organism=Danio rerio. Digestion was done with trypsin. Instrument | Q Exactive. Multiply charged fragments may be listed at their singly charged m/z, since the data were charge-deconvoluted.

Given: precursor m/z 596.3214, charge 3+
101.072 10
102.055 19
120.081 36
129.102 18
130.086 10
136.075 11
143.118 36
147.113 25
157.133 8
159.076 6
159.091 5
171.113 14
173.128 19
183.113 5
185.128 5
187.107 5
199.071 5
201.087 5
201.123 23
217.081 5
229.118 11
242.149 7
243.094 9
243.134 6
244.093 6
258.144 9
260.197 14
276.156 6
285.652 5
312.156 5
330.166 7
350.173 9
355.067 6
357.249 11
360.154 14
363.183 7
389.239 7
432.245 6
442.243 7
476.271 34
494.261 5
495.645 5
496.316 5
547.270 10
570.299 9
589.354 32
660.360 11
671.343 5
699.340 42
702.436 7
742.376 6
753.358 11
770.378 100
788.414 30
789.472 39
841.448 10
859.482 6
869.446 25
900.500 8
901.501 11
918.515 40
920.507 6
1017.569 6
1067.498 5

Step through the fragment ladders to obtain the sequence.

Since the precursor at m/z 596.3214 has charge 3+, its neutral mass is 1785.942 Da.

y series, C-terminal end first, starting from the mass of water plus a proton (19.018):
y1 147.113: +128.095 = K
y2 276.156: +129.043 = E
y3 389.239: +113.083 = L/I
y4 476.271: +87.032 = S
y5 589.354: +113.083 = L/I
y6 702.436: +113.082 = L/I
y7 789.472: +87.036 = S
y8 918.515: +129.043 = E
y9 1017.569: +99.054 = V
Subtract the last y ion from the whole peptide (MH+): 769.38 = a gap of unknown composition

In the b series, reading runs from the N-terminus and begins at a proton (1.007):
b ion 442.243: +441.236 = a gap of unknown composition
b ion 570.299: +128.056 = Q
b ion 699.340: +129.041 = E
b ion 770.378: +71.038 = A
b ion 869.446: +99.068 = V

Partial sequence: (441.236 Da)QEAVESLLSLEK. Mass does not tell L from I, so L stands for either.

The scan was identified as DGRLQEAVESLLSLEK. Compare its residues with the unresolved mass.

The gap of 441.236 is DGRL, calculated 441.234.
The whole peptide comes to 1785.947 Da, against 1785.942 measured.

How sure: very high
Labelled peaks:
- y1, 147.113
- y2, 276.156
- y3, 389.239
- y4, 476.271
- y5, 589.354
- y6, 702.436
- y7, 789.472
- y8, 918.515
- y9, 1017.569
- b4, 442.243
- b5, 570.299
- b5 2+, 285.652
- b6, 699.340
- b6 2+, 350.173
- b7, 770.378
- b8, 869.446
- y1-H2O, 129.102
- y1-NH3, 130.086
- y2-H2O, 258.144
- y8-H2O, 900.500
- b7-NH3, 753.358
- b10-H2O, 1067.498
- a6, 671.343
- a8, 841.448
- internal-AV-CO, 143.118
- internal-AV, 171.113
- internal-SL-CO, 173.128
- internal-SL-H2O, 183.113
- internal-ES-H2O, 199.071
- internal-EA, 201.087
- internal-SL, 201.123
- internal-ES, 217.081
- internal-VE, 229.118
- internal-LQ, 242.149
- internal-LE, 243.134
- internal-ESL-H2O, 312.156
- internal-ESL, 330.166
- Q immonium, 101.072
- E immonium, 102.055